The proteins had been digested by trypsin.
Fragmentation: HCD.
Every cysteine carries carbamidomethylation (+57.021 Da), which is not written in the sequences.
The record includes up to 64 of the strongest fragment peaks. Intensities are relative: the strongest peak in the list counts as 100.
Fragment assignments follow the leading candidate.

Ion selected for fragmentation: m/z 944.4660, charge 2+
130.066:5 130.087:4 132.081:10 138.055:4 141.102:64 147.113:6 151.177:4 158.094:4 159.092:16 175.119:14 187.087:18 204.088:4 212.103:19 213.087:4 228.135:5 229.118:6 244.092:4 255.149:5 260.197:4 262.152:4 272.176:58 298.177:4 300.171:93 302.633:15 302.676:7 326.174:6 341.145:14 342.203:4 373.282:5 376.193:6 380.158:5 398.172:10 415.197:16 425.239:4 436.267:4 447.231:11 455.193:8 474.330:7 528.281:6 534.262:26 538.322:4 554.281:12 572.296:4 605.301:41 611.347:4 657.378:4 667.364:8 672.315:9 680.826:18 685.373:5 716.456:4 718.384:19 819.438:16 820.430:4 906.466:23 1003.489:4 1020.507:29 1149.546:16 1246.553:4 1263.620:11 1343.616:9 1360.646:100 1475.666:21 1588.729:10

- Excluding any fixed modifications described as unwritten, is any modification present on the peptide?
  None.

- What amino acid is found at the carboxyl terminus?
  R, arginine.

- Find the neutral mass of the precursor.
  Multiplying (m/z − 1.00728) by 2 gives a neutral mass of 1886.917 Da.

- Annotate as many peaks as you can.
  158.09,y1-NH3
159.09,imm(W)
175.12,y1
212.10,int PN
213.09,int DP
229.12,int LD
244.09,int NE
262.15,y2
272.18,a2
300.17,b2
326.17,int LDP
341.15,int PNE
376.19,y3
415.20,int WLD
447.23,y4
528.28,b4
534.26,y5
605.30,y6
672.32,y13-NH3++
680.83,y13++
718.38,y7
819.44,y8
906.47,y9
1003.49,y10-NH3
1020.51,y10
1149.55,y11
1246.55,y12-NH3
1343.62,y13-NH3
1360.65,y13
1475.67,y14

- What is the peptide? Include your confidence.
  {"IWLDPNENSTIASANSR": "99%"}

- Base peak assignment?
  At m/z 1360.646 the ion is y13, which denotes the last 13 residues (PNENSTIASANSR), charge 1+.

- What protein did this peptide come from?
  Ribosomal protein L19 (EmuJ_000772100, A0A068YD60), residues 22 to 38 (not unique: other genes encoding it, 1).

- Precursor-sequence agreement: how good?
  The theoretical m/z is 944.4634, which gives an error of +2.7 ppm.